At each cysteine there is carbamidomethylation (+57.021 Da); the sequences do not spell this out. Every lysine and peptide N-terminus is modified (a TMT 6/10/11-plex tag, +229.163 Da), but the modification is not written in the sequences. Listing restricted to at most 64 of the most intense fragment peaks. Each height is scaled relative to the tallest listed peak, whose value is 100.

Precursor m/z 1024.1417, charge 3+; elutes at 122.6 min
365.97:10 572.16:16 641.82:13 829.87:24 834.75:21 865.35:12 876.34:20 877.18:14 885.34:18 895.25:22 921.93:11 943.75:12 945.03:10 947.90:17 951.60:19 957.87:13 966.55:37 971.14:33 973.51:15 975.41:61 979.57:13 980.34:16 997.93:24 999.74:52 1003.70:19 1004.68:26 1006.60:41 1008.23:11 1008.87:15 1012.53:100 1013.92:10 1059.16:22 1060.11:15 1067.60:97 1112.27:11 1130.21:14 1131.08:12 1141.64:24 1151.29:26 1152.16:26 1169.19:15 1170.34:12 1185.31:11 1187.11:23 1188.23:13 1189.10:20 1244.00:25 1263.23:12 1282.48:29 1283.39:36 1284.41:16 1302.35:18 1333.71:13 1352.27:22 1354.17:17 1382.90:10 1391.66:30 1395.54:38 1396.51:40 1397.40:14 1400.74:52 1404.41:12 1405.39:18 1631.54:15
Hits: {"LTLS(ph)GSDSVILGDTTNGANDEEDGQPR": "40%", "LTLSGS(ph)DSVILGDTTNGANDEEDGQPR": "20%", "LT(ph)LSGSDSVILGDTTNGANDEEDGQPR": "15%", "LTLSGSDS(ph)VILGDTTNGANDEEDGQPR": "10%"}
Too few site-determining ions to place the modification firmly.
From protein: Serine incorporator 3 (Serinc3, Q9QZI9)
Position in protein: 364-390
Organism: Mus musculus
Observed mass: 3069.403 Da
Assignments, assuming the first: 572.16: y5, 834.75: b14(2+), 876.34: b15-H2O(2+), 885.34: b15(2+) or b7-H3PO4, 895.25: y17(2+), 921.93: b17-H3PO4(2+), 945.03: y8, 951.60: y18(2+), 971.14: b17(2+), 1006.60: b18(2+), 1059.16: y9, 1060.11: y9 isotope, 1130.21: y10, 1131.08: y10 isotope, 1151.29: b9-H2O, 1169.19: b9 or y11-H2O, 1185.31: b21(2+), 1187.11: y11, 1188.23: y11 isotope, 1282.48: b10, 1395.54: b11, 1396.51: b11 isotope

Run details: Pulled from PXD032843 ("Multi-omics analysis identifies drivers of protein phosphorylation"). This one is from Mus musculus. Sample conditions: strain: Collaborative Cross strains (mixed in multiplex); material: liver; treatment: fasted 6 hours; extract: Fe-NTA phosphopeptide enrichment; multiplexed samples: male and female mice of 58 Collaborative Cross strains plus pooled reference. The protease here was trypsin. Fragmentation = CID. Fragment m/z values are accurate only to about 0.5.